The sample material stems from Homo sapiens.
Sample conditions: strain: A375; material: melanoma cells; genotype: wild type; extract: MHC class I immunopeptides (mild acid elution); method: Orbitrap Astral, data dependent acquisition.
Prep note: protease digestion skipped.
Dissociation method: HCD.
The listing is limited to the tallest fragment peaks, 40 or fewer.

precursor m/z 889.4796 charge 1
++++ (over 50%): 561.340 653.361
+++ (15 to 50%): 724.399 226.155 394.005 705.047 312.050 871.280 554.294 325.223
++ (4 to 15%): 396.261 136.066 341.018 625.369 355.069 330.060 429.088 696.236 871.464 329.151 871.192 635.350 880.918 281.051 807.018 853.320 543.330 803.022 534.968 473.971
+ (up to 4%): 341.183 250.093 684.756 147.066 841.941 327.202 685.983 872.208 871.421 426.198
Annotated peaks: 561.34 y5; 426.20 b5; 554.29 b6 +K; 653.36 b7 +V; 724.40 b8 +A; 635.35 b7-H2O; 625.37 a7; 871.46 precursor-H2O; 226.16 internal-PK; 325.22 internal-PKV; 341.18 internal-DPK; 396.26 internal-PKVA
Interpretation: AAADPKVAF
Certainty: high, 99%
Runners-up: none found
Formula: C41H64N10O12; Mass error: +2.0 ppm; Share of listed intensity explained: 59%; Backbone bonds with an ion: 5 of 8; Source protein: Nuclear pore complex protein Nup50 (NUP50, Q9UKX7); Protein's organism: Homo sapiens; Neutral mass: 888.472 Da